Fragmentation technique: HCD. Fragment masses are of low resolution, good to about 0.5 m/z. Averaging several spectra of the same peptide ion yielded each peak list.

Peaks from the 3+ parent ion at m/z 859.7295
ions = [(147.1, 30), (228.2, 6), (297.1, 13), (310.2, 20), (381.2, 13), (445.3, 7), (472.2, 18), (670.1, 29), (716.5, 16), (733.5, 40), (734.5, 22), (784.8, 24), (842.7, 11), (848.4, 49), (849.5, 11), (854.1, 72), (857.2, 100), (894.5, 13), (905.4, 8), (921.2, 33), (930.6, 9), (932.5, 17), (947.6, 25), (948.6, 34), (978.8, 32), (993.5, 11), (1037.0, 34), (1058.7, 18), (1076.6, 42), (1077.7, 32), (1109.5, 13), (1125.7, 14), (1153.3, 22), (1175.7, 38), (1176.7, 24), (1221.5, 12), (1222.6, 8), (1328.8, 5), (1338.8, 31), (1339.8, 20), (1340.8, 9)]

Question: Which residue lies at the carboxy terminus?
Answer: K (lysine).

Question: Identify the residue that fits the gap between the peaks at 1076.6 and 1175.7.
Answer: The two peaks differ by 99.1; this matches valine (V), residue mass 99.1.

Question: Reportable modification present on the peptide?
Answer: The answer is no.

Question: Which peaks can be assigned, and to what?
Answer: 147.1 -> y1, 310.2 -> y2, 381.2 -> y3, 670.1 -> y11++, 716.5 -> y6-NH3, 733.5 -> y6, 784.8 -> y13++, 848.4 -> y7, 849.5 -> y7 isotope, 854.1 -> precursor-H2O+++, 857.2 -> y15++, 894.5 -> a9, 905.4 -> b9-NH3, 921.2 -> y16++, 930.6 -> y8-NH3, 947.6 -> y8, 978.8 -> y17++, 1076.6 -> y9, 1077.7 -> y9 isotope, 1109.5 -> y19++, 1125.7 -> b21-H2O++, 1153.3 -> y20++, 1175.7 -> y10, 1176.7 -> y10 isotope, 1221.5 -> b12-H2O, 1222.6 -> b12-H2O isotope, 1338.8 -> y11, 1339.8 -> y11 isotope

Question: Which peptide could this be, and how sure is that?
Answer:
1. QGSSFDDQGSTEYVEVDRPVAYK | high, 99%

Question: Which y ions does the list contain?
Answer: y1, y2, y3, y6, y7, y8, y9, y10, y11, y13, y15, y16, y17, y19 and y20.

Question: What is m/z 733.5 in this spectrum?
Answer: You are looking at y6 at m/z 733.5, which corresponds to the last 6 residues (RPVAYK), charge 1+.